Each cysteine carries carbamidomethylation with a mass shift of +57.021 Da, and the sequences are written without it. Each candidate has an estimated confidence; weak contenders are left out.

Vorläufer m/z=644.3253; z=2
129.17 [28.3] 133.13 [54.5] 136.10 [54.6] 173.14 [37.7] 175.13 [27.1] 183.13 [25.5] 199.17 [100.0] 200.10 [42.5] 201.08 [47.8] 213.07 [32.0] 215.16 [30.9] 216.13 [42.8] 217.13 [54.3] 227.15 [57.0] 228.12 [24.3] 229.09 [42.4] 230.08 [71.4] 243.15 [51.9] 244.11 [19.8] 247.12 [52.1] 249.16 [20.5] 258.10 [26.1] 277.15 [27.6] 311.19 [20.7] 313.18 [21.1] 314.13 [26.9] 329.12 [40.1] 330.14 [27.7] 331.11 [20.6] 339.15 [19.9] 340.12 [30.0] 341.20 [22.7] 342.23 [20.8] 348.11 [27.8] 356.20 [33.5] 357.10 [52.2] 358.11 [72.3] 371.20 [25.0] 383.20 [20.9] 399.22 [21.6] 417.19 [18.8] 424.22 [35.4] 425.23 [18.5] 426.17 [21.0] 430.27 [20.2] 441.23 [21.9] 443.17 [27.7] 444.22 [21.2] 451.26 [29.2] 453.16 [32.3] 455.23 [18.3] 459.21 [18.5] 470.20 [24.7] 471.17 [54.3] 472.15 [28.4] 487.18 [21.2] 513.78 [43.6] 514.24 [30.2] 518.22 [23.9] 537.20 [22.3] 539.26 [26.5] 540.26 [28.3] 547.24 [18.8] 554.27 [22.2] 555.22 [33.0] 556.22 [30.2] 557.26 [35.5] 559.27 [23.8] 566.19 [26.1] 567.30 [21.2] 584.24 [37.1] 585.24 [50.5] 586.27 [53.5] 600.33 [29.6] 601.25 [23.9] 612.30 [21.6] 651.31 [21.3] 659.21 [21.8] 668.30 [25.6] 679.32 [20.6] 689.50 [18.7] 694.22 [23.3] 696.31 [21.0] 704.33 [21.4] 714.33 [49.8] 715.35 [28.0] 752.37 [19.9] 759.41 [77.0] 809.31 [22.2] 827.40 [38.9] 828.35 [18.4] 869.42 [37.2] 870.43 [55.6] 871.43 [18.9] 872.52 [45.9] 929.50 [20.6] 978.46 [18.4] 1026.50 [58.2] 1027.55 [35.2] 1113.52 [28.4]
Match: ILEDLENLTNN
Probability correct: 99%
Modified residues: none
Chemical formula: C54H90N14O22
Error: +0.5 ppm
Matched intensity: 18%
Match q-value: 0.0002
Order taken from the database: E6-N7
Labelled peaks:
ion	m/z
y1	133.13
y2	247.12
y3	348.11
y6	704.33
b2	227.15
b3	356.20
b4	471.17
b5	584.24
b7	827.40
y2-H2O	229.09
b7-H2O	809.31
a2	199.17
y4-H2O or a4	443.17
b7 isotope	828.35

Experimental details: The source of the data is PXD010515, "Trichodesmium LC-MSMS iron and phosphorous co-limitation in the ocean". The sample was taken from Trichodesmium erythraeum IMS101. Trichodesmium erythraeum IMS101 was grown under replete, iron-limited, phosphorus-limited and Fe/P co-limited conditions. Cell lines had been selected under 380 or 750 ppm CO2 for about 7 years. The study compares label-free proteomes across nutrient and CO2 treatments with three biological replicates each. Sample conditions: strain: IMS101. The digest was prepared with trypsin. MS/MS acquired on Orbitrap Fusion. MS2 resolution: low (0.5 m/z tolerance).